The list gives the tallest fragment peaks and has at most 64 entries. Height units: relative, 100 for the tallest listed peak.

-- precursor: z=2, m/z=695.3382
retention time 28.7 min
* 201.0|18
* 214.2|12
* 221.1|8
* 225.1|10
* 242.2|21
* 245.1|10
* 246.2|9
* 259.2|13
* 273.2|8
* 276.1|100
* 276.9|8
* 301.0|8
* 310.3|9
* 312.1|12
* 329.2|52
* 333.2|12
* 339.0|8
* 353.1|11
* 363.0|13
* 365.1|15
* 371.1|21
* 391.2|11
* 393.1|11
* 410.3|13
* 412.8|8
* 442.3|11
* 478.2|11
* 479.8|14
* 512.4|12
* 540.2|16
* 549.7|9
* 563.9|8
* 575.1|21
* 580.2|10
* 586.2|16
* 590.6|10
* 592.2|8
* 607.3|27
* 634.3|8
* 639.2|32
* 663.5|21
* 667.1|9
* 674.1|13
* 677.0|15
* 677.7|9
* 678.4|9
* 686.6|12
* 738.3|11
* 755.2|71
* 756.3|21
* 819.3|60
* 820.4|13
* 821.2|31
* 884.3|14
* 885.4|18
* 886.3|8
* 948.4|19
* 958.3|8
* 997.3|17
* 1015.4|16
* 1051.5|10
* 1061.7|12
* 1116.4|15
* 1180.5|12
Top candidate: SIQLEPM[Oxidation]PSSER (high)
Molecular formula: C57H96N16O22S
Precursor mass error: +0.9 ppm
Cleavages seen: 7 of 11
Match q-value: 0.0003
From protein: RNA-binding protein KhpB (khpB, Q01620)
Species: Bacillus subtilis
Precursor neutral mass: 1388.662 Da
Order not fixed by the main ion series: S1-I2, P6-M7, S10-R12
Interpreted peaks:
819.3	y7
329.2	b3
575.1	y5
948.4	y8
201.0	b2
410.3	y7++
820.4	y7 M+1
686.6	parent-H2O++
1061.7	y9
312.1	b3-NH3
391.2	y3
442.3	b4
478.2	y4
301.0	a3

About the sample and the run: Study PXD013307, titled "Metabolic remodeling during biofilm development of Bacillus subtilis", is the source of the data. Biological source: Bacillus subtilis subsp. subtilis NCIB 3610 = ATCC 6051 = DSM 10. Sample details: strain: NCIB 3610; material: pellicle biofilm cells; time: 28 h. Proteins were digested with trypsin. Method used for fragmentation: HCD. Fragments were measured at unit resolution, so match them within 0.5 m/z.